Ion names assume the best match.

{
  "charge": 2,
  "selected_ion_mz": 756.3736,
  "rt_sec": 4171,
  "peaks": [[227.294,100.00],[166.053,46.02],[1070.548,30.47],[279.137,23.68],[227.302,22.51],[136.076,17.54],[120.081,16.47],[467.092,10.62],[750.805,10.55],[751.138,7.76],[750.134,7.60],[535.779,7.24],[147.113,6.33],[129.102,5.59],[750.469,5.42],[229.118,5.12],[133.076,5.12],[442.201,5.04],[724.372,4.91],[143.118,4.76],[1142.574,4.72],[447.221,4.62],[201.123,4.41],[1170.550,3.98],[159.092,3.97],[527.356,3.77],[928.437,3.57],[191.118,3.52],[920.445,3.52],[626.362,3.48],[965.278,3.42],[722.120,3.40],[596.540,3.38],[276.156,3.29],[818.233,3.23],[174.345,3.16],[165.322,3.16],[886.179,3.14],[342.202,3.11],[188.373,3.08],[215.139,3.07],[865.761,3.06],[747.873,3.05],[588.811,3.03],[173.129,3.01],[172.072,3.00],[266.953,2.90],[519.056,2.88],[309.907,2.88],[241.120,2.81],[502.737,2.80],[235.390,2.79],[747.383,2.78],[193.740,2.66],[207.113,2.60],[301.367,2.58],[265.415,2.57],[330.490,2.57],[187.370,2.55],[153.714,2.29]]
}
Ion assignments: 166.053 [y1+]; 279.137 [y2+]; 442.201 [y3+]; 1170.550 [y10+]; 229.118 [b2+]; 342.202 [b3+]; 626.362 [b6+]; 1070.548 [b10+]; 535.779 [b10++]; 215.139 [y2-CH4SO+]; 201.123 [a2+]; 724.372 [parent-CH4SO++]; 136.076 [imm Y]
Suggested sequence: LDLAGRDLTDYLM[Oxidation] [confident]
Modifications: oxidation on M13
Theoretical neutral mass: 1510.7337 Da
Mass error: -0.7 ppm
Explained intensity: 34%
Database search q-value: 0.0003
Residues the ladder does not order: L1-D2, A4-R6, D7-D10

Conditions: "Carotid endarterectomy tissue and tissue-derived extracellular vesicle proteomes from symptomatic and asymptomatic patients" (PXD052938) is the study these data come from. The material is from Homo sapiens. The enzyme used for digestion was trypsin. Measured on Orbitrap Exploris 480 (HCD).